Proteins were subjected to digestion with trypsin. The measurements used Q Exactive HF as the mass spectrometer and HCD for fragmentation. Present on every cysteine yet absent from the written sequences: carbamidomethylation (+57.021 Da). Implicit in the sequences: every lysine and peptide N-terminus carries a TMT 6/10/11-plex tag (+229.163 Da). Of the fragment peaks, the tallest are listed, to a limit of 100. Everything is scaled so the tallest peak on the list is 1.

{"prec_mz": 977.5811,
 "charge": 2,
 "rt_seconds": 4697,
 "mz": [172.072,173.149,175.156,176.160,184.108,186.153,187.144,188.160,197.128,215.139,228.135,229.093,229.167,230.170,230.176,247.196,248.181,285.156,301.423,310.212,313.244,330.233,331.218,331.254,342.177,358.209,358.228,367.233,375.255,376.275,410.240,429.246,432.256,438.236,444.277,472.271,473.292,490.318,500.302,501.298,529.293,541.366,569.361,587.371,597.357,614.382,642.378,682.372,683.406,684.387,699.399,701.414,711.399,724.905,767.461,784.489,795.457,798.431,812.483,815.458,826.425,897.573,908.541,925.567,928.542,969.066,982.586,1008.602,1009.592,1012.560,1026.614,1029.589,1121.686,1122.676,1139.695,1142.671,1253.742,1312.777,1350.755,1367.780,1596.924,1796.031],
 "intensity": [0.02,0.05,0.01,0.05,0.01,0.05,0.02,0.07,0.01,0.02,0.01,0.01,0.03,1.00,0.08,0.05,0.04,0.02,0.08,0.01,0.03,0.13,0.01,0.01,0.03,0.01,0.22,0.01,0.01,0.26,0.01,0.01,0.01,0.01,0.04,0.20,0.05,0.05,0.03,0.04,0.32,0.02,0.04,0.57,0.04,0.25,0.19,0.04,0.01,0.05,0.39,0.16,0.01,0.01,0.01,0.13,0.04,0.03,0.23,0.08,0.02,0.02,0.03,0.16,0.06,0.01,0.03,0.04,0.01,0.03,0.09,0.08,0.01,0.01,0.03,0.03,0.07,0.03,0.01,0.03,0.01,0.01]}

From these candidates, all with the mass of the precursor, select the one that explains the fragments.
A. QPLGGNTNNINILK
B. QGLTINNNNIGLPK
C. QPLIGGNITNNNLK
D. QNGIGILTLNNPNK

Option D, QNGIGILTLNNPNK. Matched b and y fragment ions: 3 for A, 3 for B, 3 for C and 21 for D.

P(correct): 0.99
Matched peaks:
m/z 172.07: internal NG
m/z 187.14: internal LT-28
m/z 197.13: internal LT-18
m/z 215.14: internal LT
m/z 228.14: internal LN
m/z 229.09: internal NN
m/z 230.17: cleaved tag
m/z 285.16: internal NGI
m/z 330.23: a1
m/z 342.18: internal LNN
m/z 358.23: b1
m/z 376.28: y1
m/z 444.28: a2
m/z 472.27: b2
m/z 473.29: y2-17
m/z 490.32: y2
m/z 501.30: a3
m/z 529.29: b3
m/z 569.36: y3-18
m/z 587.37: y3
m/z 614.38: a4
m/z 642.38: b4
m/z 682.37: b5-17
m/z 683.41: y4-18
m/z 684.39: y4-17
m/z 699.40: b5
m/z 701.41: y4
m/z 784.49: a6
m/z 795.46: b6-17
m/z 798.43: y5-17
m/z 812.48: b6
m/z 815.46: y5
m/z 897.57: a7
m/z 908.54: b7-17
m/z 925.57: b7
m/z 928.54: y6
m/z 969.07: parent-17^2
m/z 1008.60: b8-18
m/z 1009.59: b8-17
m/z 1012.56: y7-17
m/z 1026.61: b8
m/z 1029.59: y7
m/z 1121.69: b9-18
m/z 1122.68: b9-17
m/z 1139.70: b9
m/z 1142.67: y8
m/z 1253.74: b10
m/z 1312.78: y10
m/z 1350.76: b11-17
m/z 1367.78: b11
m/z 1596.92: y13